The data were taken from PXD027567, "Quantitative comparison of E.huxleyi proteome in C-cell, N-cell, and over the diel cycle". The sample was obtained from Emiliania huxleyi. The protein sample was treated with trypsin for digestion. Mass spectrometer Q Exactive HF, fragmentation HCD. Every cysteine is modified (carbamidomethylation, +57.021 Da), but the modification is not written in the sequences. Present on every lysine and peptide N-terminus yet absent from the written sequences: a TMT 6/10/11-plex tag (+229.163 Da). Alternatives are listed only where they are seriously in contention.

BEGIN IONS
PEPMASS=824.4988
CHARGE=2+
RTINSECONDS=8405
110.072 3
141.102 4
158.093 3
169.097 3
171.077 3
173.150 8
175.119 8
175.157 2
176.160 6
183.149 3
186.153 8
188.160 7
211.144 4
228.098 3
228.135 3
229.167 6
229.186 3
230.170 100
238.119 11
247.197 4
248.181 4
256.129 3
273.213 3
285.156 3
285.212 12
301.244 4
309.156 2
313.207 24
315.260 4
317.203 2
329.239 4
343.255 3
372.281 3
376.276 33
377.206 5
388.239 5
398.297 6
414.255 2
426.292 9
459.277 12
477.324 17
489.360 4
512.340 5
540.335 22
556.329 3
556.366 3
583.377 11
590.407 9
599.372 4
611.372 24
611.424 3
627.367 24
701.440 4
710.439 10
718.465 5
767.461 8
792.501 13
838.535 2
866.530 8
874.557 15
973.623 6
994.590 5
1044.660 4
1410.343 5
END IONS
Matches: {"M(+15.99)LNAVGVQLTK": "very strong, 99%"}
Mods: oxidation on M1
Monoisotopic mass: 1646.9795 Da
Precursor error: +2.1 ppm
Explained intensity: 54%
Cleavages seen: 8 of 10
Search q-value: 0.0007
Order not shown by the fragments: L2-N3, G6-V7
Assigned peaks: 230.170 cleaved tag | 376.276 y1 | 377.206 b1 | 426.292 b2-64 | 477.324 y2 | 540.335 b3-64 | 590.407 y3 | 611.372 b4-64 | 701.440 y4-17 | 710.439 b5-64 | 718.465 y4 | 767.461 b6-64 | 792.501 precursor-64^2+ | 866.530 b7-64 | 874.557 y6 | 973.623 y7 | 994.590 b8-64 | 1044.660 y8